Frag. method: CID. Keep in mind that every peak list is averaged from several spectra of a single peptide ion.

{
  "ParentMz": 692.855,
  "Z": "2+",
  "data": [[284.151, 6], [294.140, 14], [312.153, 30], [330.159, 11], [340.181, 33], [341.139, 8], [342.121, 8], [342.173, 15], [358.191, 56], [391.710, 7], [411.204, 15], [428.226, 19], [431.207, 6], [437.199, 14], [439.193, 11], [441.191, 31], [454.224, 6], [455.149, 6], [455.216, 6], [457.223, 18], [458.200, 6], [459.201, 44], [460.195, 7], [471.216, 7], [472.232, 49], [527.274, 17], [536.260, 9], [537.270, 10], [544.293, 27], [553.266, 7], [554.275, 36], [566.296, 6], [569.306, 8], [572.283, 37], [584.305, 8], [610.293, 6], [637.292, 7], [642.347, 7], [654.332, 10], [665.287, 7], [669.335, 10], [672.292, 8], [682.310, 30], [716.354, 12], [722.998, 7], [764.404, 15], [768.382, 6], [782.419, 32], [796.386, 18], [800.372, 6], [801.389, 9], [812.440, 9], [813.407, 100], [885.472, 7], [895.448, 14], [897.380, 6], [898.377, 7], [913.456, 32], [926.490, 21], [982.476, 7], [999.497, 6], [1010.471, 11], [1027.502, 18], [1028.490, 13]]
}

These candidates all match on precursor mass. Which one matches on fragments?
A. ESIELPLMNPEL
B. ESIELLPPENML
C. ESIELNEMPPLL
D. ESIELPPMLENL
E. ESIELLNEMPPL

The answer is A. b and y ions that find a matching peak: 12 for A, 6 for B, 5 for C, 7 for D and 5 for E.

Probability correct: 99%
Ion assignments: 813.407 [y7], 358.191 [y3], 472.232 [y4], 459.201 [b4], 572.283 [b5], 554.275 [b5-H2O], 340.181 [y3-H2O], 782.419 [b7], 913.456 [b8], 441.191 [b4-H2O], 312.153 [b3-H2O], 682.310 [internal-PLMNPE], 544.293 [a5], 926.490 [y8], 796.386 [y7-NH3], 1027.502 [b9], 342.173 [internal-PLM], 764.404 [b7-H2O], 895.448 [b8-H2O], 1028.490 [b9 isotope], 716.354 [y6], 1010.471 [b9-NH3], 330.159 [b3], 669.335 [b6], 341.139 [internal-NPE], 553.266 [internal-PLMNP], 885.472 [a8], 431.207 [a4], 999.497 [a9], 454.224 [y4-H2O]